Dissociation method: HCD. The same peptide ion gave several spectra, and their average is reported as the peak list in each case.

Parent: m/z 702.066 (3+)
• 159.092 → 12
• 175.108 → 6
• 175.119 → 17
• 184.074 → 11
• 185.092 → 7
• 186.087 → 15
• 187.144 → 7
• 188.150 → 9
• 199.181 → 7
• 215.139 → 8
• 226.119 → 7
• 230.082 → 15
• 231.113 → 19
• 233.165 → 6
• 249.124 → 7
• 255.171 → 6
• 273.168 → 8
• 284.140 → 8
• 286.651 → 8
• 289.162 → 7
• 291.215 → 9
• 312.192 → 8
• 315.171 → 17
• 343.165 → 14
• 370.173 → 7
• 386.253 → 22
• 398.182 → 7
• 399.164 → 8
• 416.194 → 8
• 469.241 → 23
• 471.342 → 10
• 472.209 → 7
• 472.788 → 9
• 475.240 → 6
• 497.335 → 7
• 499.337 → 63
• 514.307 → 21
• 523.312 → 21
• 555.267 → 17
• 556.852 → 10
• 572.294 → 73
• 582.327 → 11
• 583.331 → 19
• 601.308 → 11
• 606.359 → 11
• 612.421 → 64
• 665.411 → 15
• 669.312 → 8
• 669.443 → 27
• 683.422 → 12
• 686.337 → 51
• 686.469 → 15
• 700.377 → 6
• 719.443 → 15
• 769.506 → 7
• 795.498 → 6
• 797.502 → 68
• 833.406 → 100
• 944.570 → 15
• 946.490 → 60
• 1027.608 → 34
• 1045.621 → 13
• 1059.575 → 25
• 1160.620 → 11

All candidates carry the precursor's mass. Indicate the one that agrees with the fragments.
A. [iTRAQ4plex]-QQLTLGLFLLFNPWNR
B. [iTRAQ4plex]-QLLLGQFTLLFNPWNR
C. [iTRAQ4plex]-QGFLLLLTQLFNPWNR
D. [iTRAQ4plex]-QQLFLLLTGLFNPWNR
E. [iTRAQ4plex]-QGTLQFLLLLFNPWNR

Selected: B, [iTRAQ4plex]-QLLLGQFTLLFNPWNR. Per candidate, the matched b and y ions number 12 for A, 18 for B, 9 for C, 10 for D and 11 for E.

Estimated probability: 99%
Peak identities: 159.092: imm W, 175.119: y1, 186.087: int(GQ), 187.144: int(TL-CO), 215.139: int(TL), 231.113: int(FT-H2O), 249.124: int(FT), 273.168: b1, 284.140: int(PW), 286.651: y4^2, 289.162: y2, 386.253: b2, 398.182: int(NPW), 471.342: a3, 475.240: y3, 499.337: b3, 555.267: y4-NH3, 572.294: y4, 612.421: b4, 669.312: y5-NH3, 669.443: b5, 686.337: y5, 769.506: a6, 797.502: b6, 833.406: y6, 944.570: b7, 946.490: y7, 1027.608: b8-H2O, 1045.621: b8, 1059.575: y8, 1160.620: y9